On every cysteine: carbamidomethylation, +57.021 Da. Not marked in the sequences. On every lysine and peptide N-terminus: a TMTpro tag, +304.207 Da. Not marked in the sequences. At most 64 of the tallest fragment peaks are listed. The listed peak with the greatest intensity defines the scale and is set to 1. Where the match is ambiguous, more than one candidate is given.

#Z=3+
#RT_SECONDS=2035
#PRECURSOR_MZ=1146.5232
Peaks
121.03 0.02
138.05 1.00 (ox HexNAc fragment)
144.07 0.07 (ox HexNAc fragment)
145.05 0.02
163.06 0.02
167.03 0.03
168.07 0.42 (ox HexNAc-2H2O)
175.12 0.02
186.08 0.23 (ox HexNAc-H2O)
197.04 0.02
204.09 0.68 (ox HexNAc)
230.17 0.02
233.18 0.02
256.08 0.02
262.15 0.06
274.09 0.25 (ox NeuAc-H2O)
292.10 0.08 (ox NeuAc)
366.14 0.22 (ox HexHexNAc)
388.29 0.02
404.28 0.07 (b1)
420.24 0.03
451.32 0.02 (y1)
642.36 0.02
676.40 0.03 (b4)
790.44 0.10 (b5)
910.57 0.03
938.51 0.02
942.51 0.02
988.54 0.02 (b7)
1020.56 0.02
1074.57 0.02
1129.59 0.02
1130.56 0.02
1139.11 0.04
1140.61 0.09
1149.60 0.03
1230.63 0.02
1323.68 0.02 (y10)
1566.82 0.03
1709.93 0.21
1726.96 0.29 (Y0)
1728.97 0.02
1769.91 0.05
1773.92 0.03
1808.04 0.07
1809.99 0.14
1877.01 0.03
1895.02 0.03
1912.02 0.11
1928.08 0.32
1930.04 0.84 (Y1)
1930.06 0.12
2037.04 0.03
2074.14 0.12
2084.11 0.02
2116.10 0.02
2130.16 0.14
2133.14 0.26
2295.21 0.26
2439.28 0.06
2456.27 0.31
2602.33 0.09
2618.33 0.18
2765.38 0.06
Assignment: VSGQNPTSSN[Glycan:HexNAc3Hex5NeuAc1]K, probable, 90%
Modifications: an N-glycan of composition HexNAc3Hex5NeuAc1 on N10 | Formula: C125[13C]14H231N21[15N]4O73 | Monoisotopic mass: 3436.5483 Da | Mass error: -0.2 ppm | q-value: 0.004 | Observed mass: 3436.548 Da | Residues the ladder does not order: S2-Q4, P6-T7, S8-N10

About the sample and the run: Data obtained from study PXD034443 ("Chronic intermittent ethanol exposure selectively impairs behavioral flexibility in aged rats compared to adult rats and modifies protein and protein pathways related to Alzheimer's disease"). The analysed material came from Rattus norvegicus. Sample details: material: hippocampus; time: aged (70 weeks old at start); tmt mix: ethanol gavage and water gavage rats; fraction: 23. The sample was digested using trypsin. The measurements were made on Q Exactive HF.